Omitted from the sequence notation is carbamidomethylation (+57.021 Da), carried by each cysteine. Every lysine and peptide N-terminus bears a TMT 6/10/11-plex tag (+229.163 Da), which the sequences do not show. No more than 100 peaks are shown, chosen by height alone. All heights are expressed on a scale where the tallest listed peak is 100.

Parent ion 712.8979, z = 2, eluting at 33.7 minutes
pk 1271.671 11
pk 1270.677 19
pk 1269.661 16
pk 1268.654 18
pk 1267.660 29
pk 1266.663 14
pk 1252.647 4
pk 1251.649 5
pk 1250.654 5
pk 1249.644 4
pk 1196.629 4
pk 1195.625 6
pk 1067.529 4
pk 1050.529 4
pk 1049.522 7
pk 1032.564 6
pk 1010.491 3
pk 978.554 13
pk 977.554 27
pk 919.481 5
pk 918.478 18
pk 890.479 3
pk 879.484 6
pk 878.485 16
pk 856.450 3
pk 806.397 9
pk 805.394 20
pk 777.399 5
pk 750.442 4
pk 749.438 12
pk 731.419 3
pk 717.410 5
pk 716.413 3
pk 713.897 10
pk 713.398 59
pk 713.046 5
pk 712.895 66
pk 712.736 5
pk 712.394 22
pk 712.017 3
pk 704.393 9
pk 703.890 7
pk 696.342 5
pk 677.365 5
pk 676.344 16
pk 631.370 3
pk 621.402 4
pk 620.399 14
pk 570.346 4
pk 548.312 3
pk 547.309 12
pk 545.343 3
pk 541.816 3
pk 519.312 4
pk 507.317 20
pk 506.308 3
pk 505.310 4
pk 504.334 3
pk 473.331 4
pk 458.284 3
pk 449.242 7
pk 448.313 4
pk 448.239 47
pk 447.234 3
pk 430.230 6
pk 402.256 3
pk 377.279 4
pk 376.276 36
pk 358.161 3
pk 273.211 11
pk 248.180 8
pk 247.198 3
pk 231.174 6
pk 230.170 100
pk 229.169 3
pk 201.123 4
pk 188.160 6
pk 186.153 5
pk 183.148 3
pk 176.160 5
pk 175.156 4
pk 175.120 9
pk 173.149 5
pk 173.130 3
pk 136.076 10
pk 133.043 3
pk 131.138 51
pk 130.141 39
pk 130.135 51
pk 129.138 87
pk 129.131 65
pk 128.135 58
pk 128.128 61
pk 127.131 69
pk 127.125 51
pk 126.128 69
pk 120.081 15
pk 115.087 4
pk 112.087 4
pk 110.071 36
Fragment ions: 376.276 (y1+ +K), 507.317 (y2+ +M), 620.399 (y3+ +L), 749.438 (y4+ +E), 878.485 (y5+ +E), 977.554 (y6+ +V), 448.239 (b1+ +W[+31.9898]), 547.309 (b2+ +V), 676.344 (b3+ +E), 805.394 (b4+ +E), 918.478 (b5+ +L), 1049.522 (b6+ +M), 519.312 (a2+), 777.399 (a4+), 890.479 (a5+), 703.890 (parent-H2O++), 712.895 (parent++), 358.161 (internal VEE), 230.170 (intact tag), 126.128 (tag reporter), 127.125 (tag reporter), 127.131 (tag reporter), 128.128 (tag reporter), 128.135 (tag reporter), 129.131 (tag reporter), 129.138 (tag reporter), 130.135 (tag reporter), 130.141 (tag reporter), 131.138 (tag reporter), 231.174 (intact tag iso1), 377.279 (y1+ iso1), 449.242 (b1+ iso1), 548.312 (b2+ iso1), 621.402 (y3+ iso1), 704.393 (parent-H2O++ iso1), 713.398 (parent++ iso1), 713.897 (parent++ iso2), 750.442 (y4+ iso1), 806.397 (b4+ iso1), 879.484 (y5+ iso1), 919.481 (b5+ iso1), 978.554 (y6+ iso1), 1050.529 (b6+ iso1)
ID: W[+31.9898]VEELMK
Estimated confidence: fairly high, 90%
Modified residues: dioxidation on W1; Formula: C59[13C]8H107N11[15N]2O18S; Calculated mass: 1423.7787 Da; Precursor mass error: +1.8 ppm; Intensity explained: 75%; Backbone bonds with an ion: 6 of 6; Protein match: Autotaxin (ENPP2, Q13822); Species: Homo sapiens; Observed mass: 1423.781 Da

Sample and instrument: The specimen is from Homo sapiens. Recorded for this sample: material: vitreous humor. The sample was digested using trypsin. Acquired on Orbitrap Exploris 480 with HCD.